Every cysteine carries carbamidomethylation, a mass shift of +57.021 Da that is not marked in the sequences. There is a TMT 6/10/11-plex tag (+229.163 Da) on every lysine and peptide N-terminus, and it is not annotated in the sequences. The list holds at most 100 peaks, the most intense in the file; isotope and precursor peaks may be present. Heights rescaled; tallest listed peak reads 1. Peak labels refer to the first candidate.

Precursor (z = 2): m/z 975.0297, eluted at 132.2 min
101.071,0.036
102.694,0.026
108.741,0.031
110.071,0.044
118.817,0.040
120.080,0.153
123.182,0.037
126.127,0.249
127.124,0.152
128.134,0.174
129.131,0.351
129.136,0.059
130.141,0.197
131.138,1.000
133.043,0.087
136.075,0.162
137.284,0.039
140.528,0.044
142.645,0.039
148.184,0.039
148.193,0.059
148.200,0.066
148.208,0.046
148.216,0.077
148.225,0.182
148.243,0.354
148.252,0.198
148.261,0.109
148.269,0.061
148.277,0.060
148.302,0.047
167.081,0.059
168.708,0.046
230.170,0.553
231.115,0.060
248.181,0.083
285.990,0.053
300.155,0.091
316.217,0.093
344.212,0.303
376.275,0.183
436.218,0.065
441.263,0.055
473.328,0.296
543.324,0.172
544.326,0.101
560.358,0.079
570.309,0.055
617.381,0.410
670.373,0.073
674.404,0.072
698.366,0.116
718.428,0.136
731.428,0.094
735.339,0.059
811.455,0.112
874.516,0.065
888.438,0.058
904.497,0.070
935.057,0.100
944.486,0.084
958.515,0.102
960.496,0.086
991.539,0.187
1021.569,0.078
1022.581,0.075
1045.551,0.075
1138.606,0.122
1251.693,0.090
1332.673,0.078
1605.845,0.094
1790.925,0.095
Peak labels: 376.28 [y1+ +K], 617.38 [y4+ +PSG], 718.43 [y5+ +T], 991.54 [y7+ +SW], 1138.61 [y8+ +F], 1251.69 [y9+ +L], 1605.85 [y13+], 344.21 [b1+ +N], 441.26 [b2+ +P], 570.31 [b3+ +E], 698.37 [b5+ +GA], 811.46 [b6+ +L], 958.52 [b7+ +F], 1045.55 [b8+ +S], 1332.67 [b10+ +WT], 316.22 [a1+], 670.37 [a5+], 120.08 [Imm-F], 230.17 [intact tag], 126.13 [reporter], 127.12 [reporter], 128.13 [reporter], 129.13 [reporter], 129.14 [reporter], 130.14 [reporter], 131.14 [reporter]
First choice: NPEGALFSWTPSGK
Assignment confidence: 0.99
Modified residues: only the fixed ones
Formula: C84[13C]8H139N19[15N]2O25
Calculated monoisotopic mass: 1948.0460 Da
Bond coverage: 10 of 13
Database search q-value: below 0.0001
Stretches of unproven order: G4-A5, P11-G13

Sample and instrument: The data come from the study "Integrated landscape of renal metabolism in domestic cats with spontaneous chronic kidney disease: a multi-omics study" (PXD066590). The sample is from Felis catus. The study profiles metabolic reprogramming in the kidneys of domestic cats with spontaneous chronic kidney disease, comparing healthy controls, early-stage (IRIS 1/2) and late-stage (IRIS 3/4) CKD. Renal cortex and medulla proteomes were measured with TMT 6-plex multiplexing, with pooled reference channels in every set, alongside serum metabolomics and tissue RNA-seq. Experimental condition: material: kidney cortex. The protease used was trypsin. MS/MS acquired on Orbitrap Fusion Lumos.